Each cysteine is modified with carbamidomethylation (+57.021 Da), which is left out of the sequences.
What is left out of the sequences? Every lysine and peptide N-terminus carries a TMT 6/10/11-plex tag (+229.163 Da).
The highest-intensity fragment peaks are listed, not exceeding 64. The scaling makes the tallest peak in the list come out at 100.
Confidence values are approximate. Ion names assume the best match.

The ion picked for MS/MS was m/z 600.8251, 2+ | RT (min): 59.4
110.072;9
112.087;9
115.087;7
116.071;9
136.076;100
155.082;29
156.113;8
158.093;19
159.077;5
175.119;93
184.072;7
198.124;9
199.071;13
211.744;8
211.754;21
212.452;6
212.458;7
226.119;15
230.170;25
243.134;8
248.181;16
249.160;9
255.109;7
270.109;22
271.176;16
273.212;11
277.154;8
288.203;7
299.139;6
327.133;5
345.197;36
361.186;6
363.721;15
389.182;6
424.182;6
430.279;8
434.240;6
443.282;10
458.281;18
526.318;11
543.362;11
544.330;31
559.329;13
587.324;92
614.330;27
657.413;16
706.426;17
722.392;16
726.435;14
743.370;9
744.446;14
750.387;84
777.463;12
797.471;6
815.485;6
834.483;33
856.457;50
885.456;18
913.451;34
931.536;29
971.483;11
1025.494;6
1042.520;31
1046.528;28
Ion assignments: 136.08 = imm(Y); 175.12 = y(1); 587.32 = b(3); 750.39 = b(4); 856.46 = y(6); 345.20 = b(1); 913.45 = b(5); 614.33 = y(4); 230.17 = intact tag; 158.09 = y(1)-NH3; 885.46 = a(5); 458.28 = b(2); 722.39 = a(4); 271.18 = y(2)-NH3; 559.33 = a(3); 249.16 = internal-YL-CO; 743.37 = y(5); 112.09 = imm(R-NH3); 243.13 = internal-LE; 277.15 = internal-YL; 288.20 = y(2); 434.24 = y(3)-NH3; 299.14 = internal-YY-CO; 327.13 = internal-YY
Peptide matches: {"DLEYYLR": 0.99}
Modified residues: only the fixed ones
Formula: C53[13C]4H86N11[15N]O16
Error: -2.7 ppm
Bond coverage: 6 of 6
Protein: Allophycocyanin beta chain (apcB, P06113)
Neutral mass: 1199.636 Da

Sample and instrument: Sample from Synechococcus elongatus PCC 7942 = FACHB-805. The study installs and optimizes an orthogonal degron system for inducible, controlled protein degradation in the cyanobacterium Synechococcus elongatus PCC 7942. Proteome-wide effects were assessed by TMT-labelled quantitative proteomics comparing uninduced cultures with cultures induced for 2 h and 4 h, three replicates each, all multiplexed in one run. Sample conditions: strain: PCC 7942; method: TMT labelling, nanoLC-MS/MS Q Exactive HF-X, HCD DDA; mixed conditions: uninduced, 2 h induced, 4 h induced degron system (3 replicates each). Protease: trypsin.